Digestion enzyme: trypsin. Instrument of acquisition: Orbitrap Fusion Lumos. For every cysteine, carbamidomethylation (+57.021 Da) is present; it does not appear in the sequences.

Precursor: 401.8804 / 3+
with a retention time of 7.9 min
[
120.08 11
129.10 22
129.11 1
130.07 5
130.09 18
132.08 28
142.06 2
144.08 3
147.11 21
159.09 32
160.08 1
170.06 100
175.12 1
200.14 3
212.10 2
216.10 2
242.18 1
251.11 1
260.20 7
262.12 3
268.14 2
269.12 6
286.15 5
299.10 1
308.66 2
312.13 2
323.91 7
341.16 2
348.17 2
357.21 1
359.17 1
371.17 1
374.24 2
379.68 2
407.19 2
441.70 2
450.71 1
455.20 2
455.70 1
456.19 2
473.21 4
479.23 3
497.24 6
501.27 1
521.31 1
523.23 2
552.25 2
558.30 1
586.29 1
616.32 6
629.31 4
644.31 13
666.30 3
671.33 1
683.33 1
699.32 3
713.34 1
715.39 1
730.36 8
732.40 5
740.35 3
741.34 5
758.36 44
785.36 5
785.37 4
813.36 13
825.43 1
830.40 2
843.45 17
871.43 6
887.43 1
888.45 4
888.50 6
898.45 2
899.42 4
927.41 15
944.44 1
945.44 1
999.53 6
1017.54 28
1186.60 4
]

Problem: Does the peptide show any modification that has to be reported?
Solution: Nope.

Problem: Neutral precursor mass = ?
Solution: First m/z − 1.00728, then × 3: 1202.619 Da.

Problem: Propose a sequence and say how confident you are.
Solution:
1. WERPNFNIK	near certain, 99%

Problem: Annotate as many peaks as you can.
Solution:
120.08 imm(F)
129.10 y1-18
129.11 imm(R)
130.09 y1-17
147.11 y1
159.09 imm(W)
242.18 y2-18
260.20 y2
357.21 y3-17
359.17 internal-PNF
374.24 y3
407.19 b6-17^2
455.20 b3-17
473.21 internal-PNFN
497.24 internal-ERPN
521.31 y4
552.25 b4-17
666.30 b5-17
683.33 b5
732.40 y6
813.36 b6-17
830.40 b6
888.50 y7
927.41 b7-17
944.44 b7
945.44 b7+i
999.53 y8-18
1017.54 y8